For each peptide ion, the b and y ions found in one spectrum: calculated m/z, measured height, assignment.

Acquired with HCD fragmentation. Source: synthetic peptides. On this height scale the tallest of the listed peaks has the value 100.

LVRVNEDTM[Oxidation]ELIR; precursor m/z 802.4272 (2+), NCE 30
175.119[65] "y1"|213.160[8] "b2"|288.203[6] "y2"|369.261[25] "b3"|401.287[39] "y3"
602.287[11] "b10++"|658.829[10] "b11++"|696.351[6] "y11++"|711.415[23] "b6"|778.413[76] "y6"
826.442[100] "b7"|893.440[10] "y7"|1136.525[7] "y9"|1203.567[8] "b10"|1235.594[19] "y10"
1429.736[8] "b12"

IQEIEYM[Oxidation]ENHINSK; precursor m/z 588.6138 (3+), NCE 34
147.113[33] "y1"|234.145[56] "y2"|242.150[100] "b2"|299.669[4] "y5++"|348.188[97] "y3"
371.193[39] "b3"|461.272[53] "y4"|494.729[29] "y8++"|576.261[52] "y9++"|598.331[53] "y5"
640.782[30] "y10++"|697.324[22] "y11++"|712.374[45] "y6"|761.846[10] "y12++"|841.416[59] "y7"
988.452[46] "y8"|1151.515[36] "y9"|1280.558[26] "y10"

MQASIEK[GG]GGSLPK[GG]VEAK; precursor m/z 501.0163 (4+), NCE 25
147.113[7] "y1"|218.150[19] "y2"|260.106[29] "b2"|331.143[12] "b3"|347.193[9] "y3"
393.229[100] "y6++"|418.175[6] "b4"|446.261[20] "y4"|447.921[7] "y11+++"|449.771[4] "y7++"
451.724[5] "b7++"|519.268[5] "b13+++"|521.798[4] "y9++"|531.260[4] "b5"|550.309[15] "y10++"
552.261[5] "b10++"|557.641[4] "y14+++"|581.320[10] "y15+++"|595.305[7] "b15+++"|608.803[3] "b11++"
618.984[5] "b16+++"|624.006[4] "y16+++"|660.302[6] "b6"|671.378[11] "y11++"|688.399[10] "y5"
735.899[11] "y12++"|785.452[55] "y6"|792.441[5] "y13++"|1103.515[3] "b10"|1216.599[3] "b11"

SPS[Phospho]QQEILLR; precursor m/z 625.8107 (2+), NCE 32
175.119[41] "y1"|185.092[38] "b2"|288.203[33] "y2"|352.090[3] "b3"|386.240[5] "y6++"
401.287[69] "y3"|450.269[3] "y7++"|480.149[2] "b4"|514.371[54] "y4"|582.295[21] "y9++"
608.208[2] "b5"|643.414[100] "y5"|737.250[5] "b6"|771.472[90] "y6"|850.334[2] "b7"
899.531[45] "y7"|1066.529[20] "y8"

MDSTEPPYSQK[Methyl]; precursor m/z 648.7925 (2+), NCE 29
247.075[12] "b2"|334.107[4] "b3"|367.198[12] "y6++"|376.219[2] "y3"|435.154[2] "b4"
564.197[4] "b5"|636.335[8] "y5"|733.388[100] "y6"|862.430[11] "y7"|963.478[6] "y8"
1050.510[11] "y9"|1165.537[6] "y10"

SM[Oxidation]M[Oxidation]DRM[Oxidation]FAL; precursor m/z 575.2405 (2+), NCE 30
132.102[24] "y1"|203.139[31] "y2"|235.075[31] "b2"|327.123[11] "b5++"|350.207[3] "y3"
382.110[5] "b3"|400.640[100] "b6++"|458.207[2] "y7++"|474.175[92] "b7++"|497.137[4] "b4"
509.693[71] "b8++"|531.724[4] "y8++"|653.238[12] "b5"|653.344[8] "y5"|768.371[15] "y6"
800.274[37] "b6"|915.406[47] "y7"|947.342[32] "b7"|1018.379[25] "b8"

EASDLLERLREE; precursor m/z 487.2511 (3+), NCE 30
201.087[2] "b2"|351.698[6] "y5++"|416.220[20] "y6++"|472.762[57] "y7++"|529.304[71] "y8++"
546.288[2] "y4"|586.817[51] "y9++"|630.333[100] "y10++"|656.846[1] "b11++"|665.852[14] "y11++"

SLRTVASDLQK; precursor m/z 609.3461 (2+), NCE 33
147.113[16] "y1"|201.123[3] "b2"|275.171[7] "y2"|314.692[1] "b6++"|357.224[3] "b3"
388.255[9] "y3"|415.722[6] "b8++"|458.272[3] "b4"|503.282[1] "y4"|557.341[4] "b5"
590.314[2] "y5"|628.378[6] "b6"|661.352[2] "y6"|715.410[5] "b7"|760.420[2] "y7"
830.437[100] "b8"|861.468[3] "y8"|943.521[30] "b9"|1071.579[21] "b10"

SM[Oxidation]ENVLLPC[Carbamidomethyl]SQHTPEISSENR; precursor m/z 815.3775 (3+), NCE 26
235.075[9] "b2"|289.162[1] "y2"|364.117[4] "b3"|478.160[6] "b4"|577.229[13] "b5"
592.269[2] "y5"|690.313[7] "b6"|705.353[2] "y6"|803.397[7] "b7"|821.368[100] "y14++"
877.910[35] "y15++"|931.448[13] "y8"|934.452[53] "y16++"|983.986[10] "y17++"|1032.496[6] "y9"
1041.008[13] "y18++"|1105.529[16] "y19++"|1169.555[3] "y10"|1641.729[3] "y14"

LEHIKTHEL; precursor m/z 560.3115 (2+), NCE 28
243.134[25] "b2"|261.145[3] "y2"|380.193[31] "b3"|398.203[6] "y3"|430.243[14] "b7++"
439.248[100] "y7++"|493.277[11] "b4"|494.764[50] "b8++"|499.251[8] "y4"|503.769[44] "y8++"
627.346[25] "y5"|722.420[6] "b6"|740.430[22] "y6"|859.478[8] "b7"|877.489[17] "y7"